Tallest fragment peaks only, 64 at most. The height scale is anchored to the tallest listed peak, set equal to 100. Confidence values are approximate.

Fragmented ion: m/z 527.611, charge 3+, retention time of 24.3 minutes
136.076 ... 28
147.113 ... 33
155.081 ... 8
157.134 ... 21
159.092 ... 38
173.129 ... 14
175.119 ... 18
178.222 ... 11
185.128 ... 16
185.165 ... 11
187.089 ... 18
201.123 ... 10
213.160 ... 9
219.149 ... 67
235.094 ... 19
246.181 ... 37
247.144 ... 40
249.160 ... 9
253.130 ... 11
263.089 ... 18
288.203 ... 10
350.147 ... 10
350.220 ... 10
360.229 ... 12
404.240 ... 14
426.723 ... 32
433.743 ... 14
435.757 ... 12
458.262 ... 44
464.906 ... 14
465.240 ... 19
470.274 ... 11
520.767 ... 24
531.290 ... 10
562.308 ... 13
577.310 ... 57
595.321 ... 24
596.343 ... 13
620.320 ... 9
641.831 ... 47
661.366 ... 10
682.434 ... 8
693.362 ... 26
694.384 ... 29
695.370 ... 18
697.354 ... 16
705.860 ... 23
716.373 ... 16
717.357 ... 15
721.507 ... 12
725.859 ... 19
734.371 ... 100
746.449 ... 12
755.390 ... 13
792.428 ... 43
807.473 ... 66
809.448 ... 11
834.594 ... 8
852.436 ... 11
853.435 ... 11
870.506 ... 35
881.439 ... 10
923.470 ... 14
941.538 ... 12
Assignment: LGQELC[Propionamide]GMLHRPR, probability 90%
PTMs: propionamide on C6 | Molecular formula: C66H113N23O18S2 | Explained intensity: 26% | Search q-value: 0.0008 | Organism: Homo sapiens | Precursor neutral mass: 1579.811 Da | Order taken from the database: G7-P12
Annotated peaks:
175.119  y1
433.743  y7^2+
520.767  y8^2+
577.310  y9^2+
641.831  y10^2+
697.354  y11-NH3^2+
705.860  y11^2+
725.859  y12-NH3^2+
734.371  y12^2+
792.428  y6-NH3

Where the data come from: Organism of origin: Homo sapiens. Protein digestion was performed with trypsin. Run on Orbitrap Fusion Lumos, fragmented with HCD.